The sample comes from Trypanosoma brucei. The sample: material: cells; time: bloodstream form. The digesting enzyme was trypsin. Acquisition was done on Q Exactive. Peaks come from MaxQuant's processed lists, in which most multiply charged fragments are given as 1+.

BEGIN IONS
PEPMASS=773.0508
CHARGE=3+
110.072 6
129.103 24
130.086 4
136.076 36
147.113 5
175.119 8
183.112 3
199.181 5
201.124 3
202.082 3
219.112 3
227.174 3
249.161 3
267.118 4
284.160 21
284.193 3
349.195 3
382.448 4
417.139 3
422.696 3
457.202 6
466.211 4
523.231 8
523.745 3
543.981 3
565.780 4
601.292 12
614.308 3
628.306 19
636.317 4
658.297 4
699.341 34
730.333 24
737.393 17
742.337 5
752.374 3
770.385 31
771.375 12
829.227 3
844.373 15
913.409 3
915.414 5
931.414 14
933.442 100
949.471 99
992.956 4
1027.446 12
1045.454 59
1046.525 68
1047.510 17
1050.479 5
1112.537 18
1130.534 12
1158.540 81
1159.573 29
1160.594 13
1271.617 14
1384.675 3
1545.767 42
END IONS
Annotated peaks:
- 147.11: y(1)
- 628.31: y(6)
- 699.34: y(7)
- 770.39: y(8)
- 933.44: y(9)
- 1046.53: y(10)
- 737.39: y(14)(2+)
- 601.29: b(5)
- 730.33: b(6)
- 844.37: b(7)
- 422.70: b(7)(2+)
- 931.41: b(8)
- 466.21: b(8)(2+)
- 1045.45: b(9)
- 523.23: b(9)(2+)
- 1158.54: b(10)
- 1271.62: b(11)
- 636.32: b(11)(2+)
- 129.10: y(1)-H2O
- 130.09: y(1)-NH3
- 752.37: y(8)-H2O
- 913.41: b(8)-H2O
- 457.20: b(8)-H2O(2+)
- 1027.45: b(9)-H2O
- 199.18: internal-II-CO
- 202.08: internal-NS
- 227.17: internal-II
- 110.07: Imm-H
- 136.08: Imm-Y
Peptide: RLDTDENSNIIIYAAGHSAEK - 0.99
Formula: C98H157N29O36; Precursor error: -1.7 ppm; Matched intensity: 64%; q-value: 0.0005; Protein's organism: Trypanosoma brucei; Order taken from the database: R1-D5, G16-E20